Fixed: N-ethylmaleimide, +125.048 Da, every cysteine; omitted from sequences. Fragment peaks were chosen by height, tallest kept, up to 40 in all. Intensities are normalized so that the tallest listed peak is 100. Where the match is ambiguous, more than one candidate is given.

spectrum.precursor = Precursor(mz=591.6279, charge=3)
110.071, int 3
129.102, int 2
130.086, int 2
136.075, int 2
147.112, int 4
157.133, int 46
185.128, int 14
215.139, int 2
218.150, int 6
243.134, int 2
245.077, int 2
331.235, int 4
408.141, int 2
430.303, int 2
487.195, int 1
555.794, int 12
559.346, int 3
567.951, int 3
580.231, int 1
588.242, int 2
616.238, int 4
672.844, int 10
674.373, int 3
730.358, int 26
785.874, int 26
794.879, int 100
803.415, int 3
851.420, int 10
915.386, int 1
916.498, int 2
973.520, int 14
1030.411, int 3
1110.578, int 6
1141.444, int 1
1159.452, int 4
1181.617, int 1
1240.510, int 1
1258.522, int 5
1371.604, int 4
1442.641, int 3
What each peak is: 147.112 y1, 218.150 y2, 331.235 y3, 430.303 y4, 559.346 y5, 674.373 y6, 803.415 y7, 916.498 y8, 973.520 y9, 1110.578 y10, 555.794 y10++, 1181.617 y11, 672.844 y12++, 730.358 y13++, 794.879 y14++, 851.420 y15++, 567.951 y15+++, 185.128 b2, 1442.641 b13, 129.102 y1-H2O, 130.086 y1-NH3, 785.874 y14-H2O++, 157.133 a2, 215.139 int(LE-CO), 243.134 int(LE), 245.077 int(ED), 408.141 int(EDY), 487.195 int(DYAH), 110.071 H immonium, 136.075 Y immonium
Best match: ALEDYAHGLEDEVLAK
Certainty: high
Share of listed intensity explained: 92%; Backbone bonds with an ion: 15 of 15; Observed mass: 1771.862 Da; Residues the ladder does not order: none

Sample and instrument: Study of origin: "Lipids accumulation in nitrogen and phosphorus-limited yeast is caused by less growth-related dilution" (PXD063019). Organisms in this study: Yarrowia lipolytica and Rhodotorula toruloides. The sample: strain: IFO0880; material: cells; method: label-free data-dependent acquisition, Orbitrap Fusion Lumos. Digestion of the proteins employed trypsin. How were the ions fragmented? By HCD.